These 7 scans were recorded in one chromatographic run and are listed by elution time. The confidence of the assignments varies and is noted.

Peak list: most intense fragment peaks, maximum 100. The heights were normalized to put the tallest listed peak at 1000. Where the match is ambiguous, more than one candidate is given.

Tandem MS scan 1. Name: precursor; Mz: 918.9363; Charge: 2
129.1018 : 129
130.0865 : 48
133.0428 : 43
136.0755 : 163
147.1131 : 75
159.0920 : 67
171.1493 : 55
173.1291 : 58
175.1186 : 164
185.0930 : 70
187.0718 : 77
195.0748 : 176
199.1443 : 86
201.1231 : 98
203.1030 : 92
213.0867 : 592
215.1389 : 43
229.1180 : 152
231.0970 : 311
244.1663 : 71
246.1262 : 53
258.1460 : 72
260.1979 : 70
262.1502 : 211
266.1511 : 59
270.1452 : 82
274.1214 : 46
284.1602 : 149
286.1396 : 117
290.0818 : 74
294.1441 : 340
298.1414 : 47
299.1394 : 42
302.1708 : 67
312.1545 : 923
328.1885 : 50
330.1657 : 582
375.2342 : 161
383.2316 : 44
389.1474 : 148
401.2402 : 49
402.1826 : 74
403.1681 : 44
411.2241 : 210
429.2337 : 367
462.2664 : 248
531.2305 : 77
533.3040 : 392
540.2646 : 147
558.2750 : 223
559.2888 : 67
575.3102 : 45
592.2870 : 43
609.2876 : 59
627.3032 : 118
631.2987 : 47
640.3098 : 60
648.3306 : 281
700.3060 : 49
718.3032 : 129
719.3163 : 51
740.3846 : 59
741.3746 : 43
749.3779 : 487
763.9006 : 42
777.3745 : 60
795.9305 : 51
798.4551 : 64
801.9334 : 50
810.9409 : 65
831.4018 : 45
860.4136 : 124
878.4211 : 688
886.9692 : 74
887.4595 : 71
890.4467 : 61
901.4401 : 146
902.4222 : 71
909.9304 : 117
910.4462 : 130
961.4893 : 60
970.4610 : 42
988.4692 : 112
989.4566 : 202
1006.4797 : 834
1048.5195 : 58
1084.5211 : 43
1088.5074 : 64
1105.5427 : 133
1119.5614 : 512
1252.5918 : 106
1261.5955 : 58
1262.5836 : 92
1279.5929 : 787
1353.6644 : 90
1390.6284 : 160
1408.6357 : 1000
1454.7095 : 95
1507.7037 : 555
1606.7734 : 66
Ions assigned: 1408.64 (y12), 312.15 (b3-H2O), 1006.48 (y9), 1279.59 (y11), 878.42 (y8), 213.09 (b2-H2O), 330.17 (b3), 1507.70 (y13), 1119.56 (y10), 749.38 (y7), 533.30 (y5), 429.23 (b4), 231.10 (b2), 648.33 (y6), 462.27 (y4), 558.28 (b5), 262.15 (y2), 411.22 (b4-H2O), 989.46 (y9-NH3), 175.12 (y1), 375.23 (y3), 1390.63 (y12-H2O), 229.12 (internal-VE), 389.15 (internal-VEC[+57.0215]), 540.26 (b5-H2O), 718.30 (b6), 860.41 (y8-H2O), 909.93 (prec-H2O++), 988.47 (y9-H2O), 201.12 (internal-TV), 203.10 (a2), 199.14 (internal-VV), 187.07 (internal-DA), 290.08 (internal-EC[+57.0215]), 402.18 (internal-C[+57.0215]LQ), 302.17 (a3), 1606.77 (y14), 173.13 (internal-TV-CO), 171.15 (internal-VV-CO), 246.13 (internal-C[+57.0215]L-CO), 328.19 (internal-VVE), 401.24 (a4), 631.30 (y6-NH3), 274.12 (internal-C[+57.0215]L), 133.04 (C(cam) immonium)
Candidate sequences:
- [+42.0106]-STVVEC[+57.0215]LQETDASLSR: strong
Explained intensity: 73%
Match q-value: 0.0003

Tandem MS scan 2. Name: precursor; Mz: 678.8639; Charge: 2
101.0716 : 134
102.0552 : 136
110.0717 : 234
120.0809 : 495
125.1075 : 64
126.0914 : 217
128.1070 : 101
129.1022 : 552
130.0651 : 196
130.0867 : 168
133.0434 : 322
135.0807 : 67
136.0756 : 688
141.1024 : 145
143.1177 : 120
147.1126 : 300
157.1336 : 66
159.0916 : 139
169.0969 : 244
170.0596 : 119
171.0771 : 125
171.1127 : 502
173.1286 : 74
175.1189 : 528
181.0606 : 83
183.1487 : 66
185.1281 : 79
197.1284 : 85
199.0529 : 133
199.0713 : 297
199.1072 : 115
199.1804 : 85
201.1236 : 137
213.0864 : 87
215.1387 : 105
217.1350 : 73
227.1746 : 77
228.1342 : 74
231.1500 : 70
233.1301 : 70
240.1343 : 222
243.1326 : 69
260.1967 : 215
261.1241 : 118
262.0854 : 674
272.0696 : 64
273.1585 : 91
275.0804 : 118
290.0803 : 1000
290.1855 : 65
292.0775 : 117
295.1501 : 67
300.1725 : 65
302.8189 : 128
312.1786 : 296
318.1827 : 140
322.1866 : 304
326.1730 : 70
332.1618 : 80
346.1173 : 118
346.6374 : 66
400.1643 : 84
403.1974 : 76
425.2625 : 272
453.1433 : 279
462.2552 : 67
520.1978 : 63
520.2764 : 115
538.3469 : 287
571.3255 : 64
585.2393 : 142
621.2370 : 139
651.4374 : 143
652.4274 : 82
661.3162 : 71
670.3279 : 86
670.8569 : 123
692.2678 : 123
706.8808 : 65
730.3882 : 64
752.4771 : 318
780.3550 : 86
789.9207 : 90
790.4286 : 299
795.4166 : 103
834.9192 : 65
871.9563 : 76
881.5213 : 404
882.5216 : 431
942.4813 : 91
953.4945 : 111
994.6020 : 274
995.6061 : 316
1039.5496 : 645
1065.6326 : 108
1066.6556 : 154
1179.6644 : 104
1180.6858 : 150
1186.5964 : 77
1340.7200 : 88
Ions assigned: 136.08 (Y immonium), 1039.55 (y9), 129.10 (y1-H2O), 171.11 (b1), 120.08 (F immonium), 147.11 (y1), 260.20 (y2), 130.09 (y1-NH3), 318.18 (b2), 143.12 (a1), 520.28 (y9++), 795.42 (y7), 942.48 (y8), 1186.60 (y10), 462.26 (y4), 290.19 (a2), 300.17 (b2-H2O)
Candidate sequences:
- [+42.0106]-KFPFGYISDLK: moderate
- K[+42.0106]FPFGYISDLK: very weak
The doubt is over which residue is modified.

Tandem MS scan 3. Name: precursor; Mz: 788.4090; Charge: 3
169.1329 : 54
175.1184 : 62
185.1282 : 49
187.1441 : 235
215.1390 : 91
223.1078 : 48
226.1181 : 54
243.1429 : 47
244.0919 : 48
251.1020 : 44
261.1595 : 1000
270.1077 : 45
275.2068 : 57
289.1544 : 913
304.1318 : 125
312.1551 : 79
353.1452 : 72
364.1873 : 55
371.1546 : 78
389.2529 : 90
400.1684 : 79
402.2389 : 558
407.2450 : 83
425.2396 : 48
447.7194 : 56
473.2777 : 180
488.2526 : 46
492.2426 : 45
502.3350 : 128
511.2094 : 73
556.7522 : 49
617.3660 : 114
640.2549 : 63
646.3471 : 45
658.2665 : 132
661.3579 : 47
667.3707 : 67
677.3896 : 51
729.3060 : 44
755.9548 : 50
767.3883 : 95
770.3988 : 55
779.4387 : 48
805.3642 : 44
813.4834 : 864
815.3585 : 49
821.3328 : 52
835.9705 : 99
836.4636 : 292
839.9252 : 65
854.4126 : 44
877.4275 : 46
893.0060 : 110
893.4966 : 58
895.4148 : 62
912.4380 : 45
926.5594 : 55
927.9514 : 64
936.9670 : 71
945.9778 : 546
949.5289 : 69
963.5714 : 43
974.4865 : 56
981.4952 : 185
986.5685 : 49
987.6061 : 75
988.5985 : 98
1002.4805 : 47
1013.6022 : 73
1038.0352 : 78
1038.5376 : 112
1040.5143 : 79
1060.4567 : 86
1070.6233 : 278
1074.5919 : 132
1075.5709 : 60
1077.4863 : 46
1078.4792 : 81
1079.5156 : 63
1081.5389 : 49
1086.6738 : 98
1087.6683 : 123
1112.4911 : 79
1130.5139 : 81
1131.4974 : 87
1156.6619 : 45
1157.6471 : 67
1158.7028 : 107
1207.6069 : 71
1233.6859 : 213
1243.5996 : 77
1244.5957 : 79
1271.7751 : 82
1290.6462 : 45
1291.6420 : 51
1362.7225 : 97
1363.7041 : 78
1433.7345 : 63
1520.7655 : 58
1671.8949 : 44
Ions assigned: 261.16 (a2), 289.15 (b2), 813.48 (y7), 402.24 (b3), 945.98 (y18++), 1070.62 (y10), 1233.69 (y11), 981.50 (y19++), 473.28 (b4), 502.34 (y4), 617.37 (y5), 1038.54 (y20++ isotope), 1362.72 (y12), 389.25 (y3), 407.25 (y7++), 312.16 (internal-PVD), 371.15 (internal-PDGT), 1038.04 (y20++), 1013.60 (y9), 936.97 (y18-H2O++), 839.93 (y16++), 275.21 (y2), 926.56 (y8), 185.13 (internal-LA), 425.24 (internal-IPVD), 243.14 (internal-NK), 912.44 (b9-H2O), 270.11 (internal-PDG)
Candidate sequences:
- [+26.0157]-VYLAPDGTSAEYGSIPVDINKK: strong
Explained intensity: 54%
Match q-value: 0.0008

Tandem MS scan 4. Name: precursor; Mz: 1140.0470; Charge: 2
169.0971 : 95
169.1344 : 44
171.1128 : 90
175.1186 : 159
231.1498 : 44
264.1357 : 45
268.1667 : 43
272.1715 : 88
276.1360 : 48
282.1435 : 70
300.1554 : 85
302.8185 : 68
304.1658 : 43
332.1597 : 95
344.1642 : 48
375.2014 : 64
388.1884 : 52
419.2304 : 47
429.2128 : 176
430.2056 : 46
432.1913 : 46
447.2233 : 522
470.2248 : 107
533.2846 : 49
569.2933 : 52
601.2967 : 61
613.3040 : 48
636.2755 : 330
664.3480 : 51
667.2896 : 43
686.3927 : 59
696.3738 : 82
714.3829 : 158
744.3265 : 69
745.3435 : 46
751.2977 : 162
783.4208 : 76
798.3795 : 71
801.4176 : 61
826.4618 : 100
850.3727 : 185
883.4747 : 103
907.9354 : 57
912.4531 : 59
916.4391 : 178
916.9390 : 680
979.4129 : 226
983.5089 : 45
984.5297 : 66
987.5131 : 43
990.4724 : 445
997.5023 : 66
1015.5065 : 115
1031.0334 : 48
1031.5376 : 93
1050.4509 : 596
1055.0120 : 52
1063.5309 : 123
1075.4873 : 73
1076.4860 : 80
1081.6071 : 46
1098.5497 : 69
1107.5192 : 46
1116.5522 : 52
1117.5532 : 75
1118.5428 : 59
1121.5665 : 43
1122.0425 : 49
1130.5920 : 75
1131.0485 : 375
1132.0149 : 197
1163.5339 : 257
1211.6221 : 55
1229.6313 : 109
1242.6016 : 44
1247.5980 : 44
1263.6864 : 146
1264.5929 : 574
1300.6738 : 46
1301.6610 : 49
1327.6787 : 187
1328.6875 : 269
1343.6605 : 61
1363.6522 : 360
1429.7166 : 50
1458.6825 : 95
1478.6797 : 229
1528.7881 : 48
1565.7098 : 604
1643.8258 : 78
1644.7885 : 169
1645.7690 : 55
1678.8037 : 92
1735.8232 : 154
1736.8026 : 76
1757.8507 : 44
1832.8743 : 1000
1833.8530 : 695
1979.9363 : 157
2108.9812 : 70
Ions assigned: 1832.87 (y17), 916.94 (y17++), 1565.71 (y14), 1050.45 (y9), 1264.59 (y11), 447.22 (b3), 990.47 (y18++), 1131.05 (prec-H2O++), 1363.65 (y12), 636.28 (y5), 1163.53 (y10), 1478.68 (y13), 979.41 (y8), 850.37 (y7), 916.44 (b8), 429.21 (b3-H2O), 751.30 (y6), 175.12 (y1), 714.38 (b6), 1979.94 (y18), 1735.82 (y16), 1015.51 (b9), 1229.63 (b11), 470.22 (internal-PGLSD), 1678.80 (y15), 171.11 (b1), 300.16 (b2), 696.37 (b6-H2O), 1643.83 (b15), 282.14 (b2-H2O), 2108.98 (y19), 1098.55 (b10-H2O), 997.50 (b9-H2O), 375.20 (y3), 601.30 (b5), 801.42 (b7), 907.94 (y17-H2O++), 1211.62 (b11-H2O), 1116.55 (b10), 569.29 (internal-PGLSDV), 1429.72 (b13), 1528.79 (b14), 419.23 (a3), 1300.67 (b12), 987.51 (a9), 268.17 (internal-PGL), 304.17 (y2)
Candidate sequences:
- [+42.0106]-KEFPGLSDVTIAEVDC[+57.0215]TAER: strong
Explained intensity: 67%
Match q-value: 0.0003

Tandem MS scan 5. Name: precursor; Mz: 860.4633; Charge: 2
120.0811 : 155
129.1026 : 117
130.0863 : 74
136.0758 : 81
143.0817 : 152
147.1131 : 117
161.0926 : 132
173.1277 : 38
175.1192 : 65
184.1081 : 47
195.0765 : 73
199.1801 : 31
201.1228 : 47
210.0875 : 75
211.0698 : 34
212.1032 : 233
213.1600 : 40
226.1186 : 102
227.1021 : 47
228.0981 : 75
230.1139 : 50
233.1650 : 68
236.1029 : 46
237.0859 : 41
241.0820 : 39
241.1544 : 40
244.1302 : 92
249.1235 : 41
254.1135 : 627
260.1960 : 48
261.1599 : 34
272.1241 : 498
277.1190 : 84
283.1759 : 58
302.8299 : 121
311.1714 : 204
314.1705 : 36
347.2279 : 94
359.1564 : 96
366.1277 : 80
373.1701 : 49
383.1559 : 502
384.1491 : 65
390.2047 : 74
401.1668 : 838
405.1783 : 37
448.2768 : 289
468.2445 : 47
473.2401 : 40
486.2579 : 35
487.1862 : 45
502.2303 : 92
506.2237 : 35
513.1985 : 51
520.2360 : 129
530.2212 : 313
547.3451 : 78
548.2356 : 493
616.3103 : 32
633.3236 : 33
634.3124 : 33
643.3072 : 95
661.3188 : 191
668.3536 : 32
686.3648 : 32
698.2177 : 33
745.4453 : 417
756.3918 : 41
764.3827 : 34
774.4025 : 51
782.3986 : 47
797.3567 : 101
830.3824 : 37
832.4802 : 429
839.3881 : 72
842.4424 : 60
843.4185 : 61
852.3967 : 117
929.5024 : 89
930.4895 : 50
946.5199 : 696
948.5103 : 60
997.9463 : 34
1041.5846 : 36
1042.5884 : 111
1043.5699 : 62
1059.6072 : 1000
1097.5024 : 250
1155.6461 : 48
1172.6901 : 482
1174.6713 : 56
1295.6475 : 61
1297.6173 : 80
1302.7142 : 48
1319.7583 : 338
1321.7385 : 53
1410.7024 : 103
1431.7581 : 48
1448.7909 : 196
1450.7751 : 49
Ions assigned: 1059.61 (y10), 401.17 (b3), 946.52 (y9), 254.11 (b2-H2O), 383.16 (b3-H2O), 272.12 (b2), 548.24 (b4), 1172.69 (y11), 832.48 (y8), 745.45 (y7), 1319.76 (y12), 530.22 (b4-H2O), 448.28 (y4), 1448.79 (y13), 661.32 (b5), 120.08 (F immonium), 147.11 (y1), 129.10 (y1-H2O), 643.31 (b5-H2O), 347.23 (y3), 244.13 (a2), 929.50 (y9-NH3), 277.12 (internal-EF), 547.35 (y5), 390.20 (internal-EFI), 130.09 (y1-NH3), 233.17 (internal-FI-CO), 774.40 (b6), 373.17 (a3), 260.20 (y2), 201.12 (internal-TV), 249.12 (internal-EF-CO), 756.39 (b6-H2O), 173.13 (internal-TV-CO), 405.18 (internal-QEF), 1041.58 (y10-H2O), 486.26 (internal-PTVTS), 261.16 (internal-FI), 633.32 (a5)
Candidate sequences:
- [+42.0106]-TQEFILNSPTVTSIK: strong
Explained intensity: 68%
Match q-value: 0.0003

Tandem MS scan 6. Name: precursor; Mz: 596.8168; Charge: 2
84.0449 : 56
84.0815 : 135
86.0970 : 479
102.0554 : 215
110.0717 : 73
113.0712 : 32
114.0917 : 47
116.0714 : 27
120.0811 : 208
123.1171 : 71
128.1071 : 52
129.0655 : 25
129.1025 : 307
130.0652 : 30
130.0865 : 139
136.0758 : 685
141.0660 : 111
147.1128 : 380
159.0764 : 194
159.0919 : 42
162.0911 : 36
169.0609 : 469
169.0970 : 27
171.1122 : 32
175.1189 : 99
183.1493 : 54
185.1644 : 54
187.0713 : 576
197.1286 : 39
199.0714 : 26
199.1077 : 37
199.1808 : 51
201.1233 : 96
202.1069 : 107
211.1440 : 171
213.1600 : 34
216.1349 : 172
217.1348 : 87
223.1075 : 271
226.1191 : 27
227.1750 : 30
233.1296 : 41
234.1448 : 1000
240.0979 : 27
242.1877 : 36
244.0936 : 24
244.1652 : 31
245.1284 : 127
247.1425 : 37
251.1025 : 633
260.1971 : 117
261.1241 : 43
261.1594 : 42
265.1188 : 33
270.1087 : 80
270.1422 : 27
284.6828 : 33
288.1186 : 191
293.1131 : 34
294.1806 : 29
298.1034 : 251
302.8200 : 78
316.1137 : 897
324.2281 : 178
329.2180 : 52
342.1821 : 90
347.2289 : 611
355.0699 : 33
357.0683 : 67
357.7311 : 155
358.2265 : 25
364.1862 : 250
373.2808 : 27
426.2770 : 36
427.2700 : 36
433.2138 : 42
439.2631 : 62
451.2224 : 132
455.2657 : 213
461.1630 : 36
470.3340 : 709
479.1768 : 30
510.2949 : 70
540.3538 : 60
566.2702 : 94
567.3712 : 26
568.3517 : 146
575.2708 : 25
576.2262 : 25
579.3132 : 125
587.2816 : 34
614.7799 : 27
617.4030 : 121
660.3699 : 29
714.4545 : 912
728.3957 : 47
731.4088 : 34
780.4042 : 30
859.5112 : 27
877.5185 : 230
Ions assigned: 714.45 (y6), 316.11 (b3), 470.33 (y4), 136.08 (Y immonium), 187.07 (b2), 86.10 (L/I immonium), 169.06 (b2-H2O), 147.11 (y1), 129.10 (y1-H2O), 298.10 (b3-H2O), 877.52 (y7), 102.06 (a1), 455.27 (internal-PFPL), 120.08 (F immonium), 159.08 (a2), 288.12 (a3), 324.23 (internal-PLI), 211.14 (internal-PL), 357.73 (y6++), 568.35 (internal-PFPLI), 130.09 (y1-NH3), 84.08 (K-NH3 immonium), 245.13 (internal-PF), 617.40 (y5), 260.20 (y2), 342.18 (internal-PFP), 217.13 (internal-PF-CO), 439.26 (y7++), 84.04 (E-H2O immonium), 183.15 (internal-PL-CO), 199.18 (internal-LI-CO), 261.12 (internal-YP), 233.13 (internal-YP-CO), 242.19 (y2-H2O), 461.16 (b4-H2O), 293.11 (internal-EY), 265.12 (internal-EY-CO), 227.18 (internal-LI), 479.18 (b4), 373.28 (y3), 576.23 (b5)
Candidate sequences:
- [+42.0106]-SGEYPFPLIK: strong
Explained intensity: 62%
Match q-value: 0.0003

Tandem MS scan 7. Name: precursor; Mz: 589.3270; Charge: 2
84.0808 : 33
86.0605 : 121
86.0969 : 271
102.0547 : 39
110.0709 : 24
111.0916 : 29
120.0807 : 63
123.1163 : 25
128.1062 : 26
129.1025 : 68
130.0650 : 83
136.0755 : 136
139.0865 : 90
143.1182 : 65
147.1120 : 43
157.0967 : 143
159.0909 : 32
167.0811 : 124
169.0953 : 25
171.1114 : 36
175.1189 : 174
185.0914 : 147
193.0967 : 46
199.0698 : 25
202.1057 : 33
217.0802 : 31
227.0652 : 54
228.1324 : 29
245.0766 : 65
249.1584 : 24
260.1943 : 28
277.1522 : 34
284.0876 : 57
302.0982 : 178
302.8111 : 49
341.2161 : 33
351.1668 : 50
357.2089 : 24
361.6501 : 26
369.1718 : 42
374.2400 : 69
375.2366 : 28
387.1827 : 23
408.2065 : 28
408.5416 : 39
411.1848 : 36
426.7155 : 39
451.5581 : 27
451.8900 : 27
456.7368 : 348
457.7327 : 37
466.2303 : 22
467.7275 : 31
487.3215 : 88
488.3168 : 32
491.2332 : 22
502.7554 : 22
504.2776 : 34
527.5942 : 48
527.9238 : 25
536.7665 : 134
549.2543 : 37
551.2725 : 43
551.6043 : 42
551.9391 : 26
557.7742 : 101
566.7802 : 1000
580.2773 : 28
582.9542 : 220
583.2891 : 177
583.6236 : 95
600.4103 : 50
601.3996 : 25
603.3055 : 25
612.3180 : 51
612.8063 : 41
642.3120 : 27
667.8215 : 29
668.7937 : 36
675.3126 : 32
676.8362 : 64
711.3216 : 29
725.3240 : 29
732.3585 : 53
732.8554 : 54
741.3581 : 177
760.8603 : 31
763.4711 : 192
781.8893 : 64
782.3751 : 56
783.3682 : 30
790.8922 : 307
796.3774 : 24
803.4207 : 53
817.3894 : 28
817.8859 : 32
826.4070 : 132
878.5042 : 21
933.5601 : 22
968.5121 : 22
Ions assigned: 86.10 (L/I immonium), 763.47 (y6), 302.10 (b3), 136.08 (Y immonium), 487.32 (y4), 374.24 (y3), 129.10 (y1-H2O), 245.08 (b2), 284.09 (b3-H2O), 227.07 (b2-H2O), 600.41 (y5), 147.11 (y1), 102.05 (a1), 84.08 (K-NH3 immonium), 217.08 (a2), 260.19 (y2), 357.21 (y3-NH3), 933.56 (y8)
Candidate sequences:
- [+42.0106]-SDGIYIINLK: moderate

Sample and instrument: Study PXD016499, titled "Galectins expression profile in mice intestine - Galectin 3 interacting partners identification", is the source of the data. The sample material stems from Mus musculus. Jejunum enterocyte lysates (Triton X-100/NP40); lactose-agarose pull-down with on-bead trypsin/LysC digestion, or Gal3-His Ni-NTA pull-down, SDS-PAGE band, in-gel digestion, StageTip desalting; nanoLC-MS/MS on Q Exactive HF-X or Orbitrap Fusion. Sample details: strain: C57BL/6; material: jejunum enterocytes. The proteins underwent trypsin digestion. Fragmented by HCD.